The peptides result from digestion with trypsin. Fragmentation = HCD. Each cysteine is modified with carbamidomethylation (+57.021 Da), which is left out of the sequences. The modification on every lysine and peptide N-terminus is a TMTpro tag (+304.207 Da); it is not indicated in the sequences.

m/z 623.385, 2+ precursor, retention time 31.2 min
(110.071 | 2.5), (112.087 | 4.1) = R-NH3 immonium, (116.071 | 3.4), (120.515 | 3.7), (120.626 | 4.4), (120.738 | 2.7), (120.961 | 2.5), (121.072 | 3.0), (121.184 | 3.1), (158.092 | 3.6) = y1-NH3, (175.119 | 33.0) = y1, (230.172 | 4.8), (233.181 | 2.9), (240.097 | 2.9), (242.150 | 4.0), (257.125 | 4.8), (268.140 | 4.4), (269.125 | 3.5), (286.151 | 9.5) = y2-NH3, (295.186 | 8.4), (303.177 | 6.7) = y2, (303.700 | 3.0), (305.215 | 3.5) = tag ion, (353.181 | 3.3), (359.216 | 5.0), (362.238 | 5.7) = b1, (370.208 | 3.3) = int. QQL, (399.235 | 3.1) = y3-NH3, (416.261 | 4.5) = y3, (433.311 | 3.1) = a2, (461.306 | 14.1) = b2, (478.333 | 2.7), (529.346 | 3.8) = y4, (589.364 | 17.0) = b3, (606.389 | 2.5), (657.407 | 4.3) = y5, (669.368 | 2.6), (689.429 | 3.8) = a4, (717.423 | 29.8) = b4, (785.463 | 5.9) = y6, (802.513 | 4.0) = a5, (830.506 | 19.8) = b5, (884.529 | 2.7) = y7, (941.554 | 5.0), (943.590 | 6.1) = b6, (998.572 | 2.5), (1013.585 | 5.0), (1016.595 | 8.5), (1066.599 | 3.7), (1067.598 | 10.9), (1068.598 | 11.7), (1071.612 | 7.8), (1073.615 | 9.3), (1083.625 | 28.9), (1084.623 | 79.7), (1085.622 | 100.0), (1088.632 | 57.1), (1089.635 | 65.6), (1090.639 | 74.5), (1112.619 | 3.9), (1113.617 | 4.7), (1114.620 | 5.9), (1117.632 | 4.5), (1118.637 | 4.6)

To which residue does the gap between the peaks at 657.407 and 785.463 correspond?
The peaks are 128.056 apart, matching glutamine (Q) with residue mass 128.059.

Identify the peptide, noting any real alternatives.
GVQQLIQR
Reliability: 0.99
Close rivals: n/a